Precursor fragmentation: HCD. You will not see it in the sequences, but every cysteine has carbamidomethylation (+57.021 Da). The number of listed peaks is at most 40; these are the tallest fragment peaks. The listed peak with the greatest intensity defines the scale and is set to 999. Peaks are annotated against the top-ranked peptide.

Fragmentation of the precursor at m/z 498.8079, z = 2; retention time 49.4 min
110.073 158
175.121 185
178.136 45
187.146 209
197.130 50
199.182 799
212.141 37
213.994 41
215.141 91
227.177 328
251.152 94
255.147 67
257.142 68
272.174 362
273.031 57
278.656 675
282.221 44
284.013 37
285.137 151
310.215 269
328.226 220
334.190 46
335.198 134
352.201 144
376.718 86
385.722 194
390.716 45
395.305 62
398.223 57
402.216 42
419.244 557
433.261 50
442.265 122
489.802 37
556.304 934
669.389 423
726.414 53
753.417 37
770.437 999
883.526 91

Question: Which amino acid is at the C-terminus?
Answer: Arginine (R)

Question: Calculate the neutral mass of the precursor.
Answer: 995.601 Da, the result of (m/z minus 1.00728) times 2.

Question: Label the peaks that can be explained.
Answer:
770.437	y(6)
556.304	y(4)
199.182	a(2)
278.656	y(4)++
419.244	y(3)
669.389	y(5)
272.174	y(2)
227.177	b(2)
310.215	b(3)-H2O
328.226	b(3)
187.146	internal LT-CO
385.722	y(6)++
175.121	y(1)
110.073	immonium H
285.137	internal HF
352.201	internal TLH
335.198	y(5)++
442.265	y(7)++
251.152	internal LH
883.526	y(7)
215.141	internal LT
376.718	y(6)-H2O++
257.142	internal HF-CO
255.147	y(2)-NH3
398.223	internal LHF
197.130	internal LT-H2O
433.261	y(7)-H2O++
334.190	internal TLH-H2O
402.216	y(3)-NH3
753.417	y(6)-NH3
489.802	prec-H2O++

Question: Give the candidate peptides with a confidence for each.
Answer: LLTLHFPR (confidence 99%)

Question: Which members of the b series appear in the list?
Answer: b2 and b3.

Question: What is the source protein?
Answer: DNA repair endonuclease XPF (ERCC4, Q92889), residues 790 to 797.

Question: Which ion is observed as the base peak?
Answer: Peak m/z 770.437 -> y(6): the last 6 residues (TLHFPR), charge 1+.

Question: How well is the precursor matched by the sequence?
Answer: The calculated m/z is 498.8031, so the error is +9.6 ppm.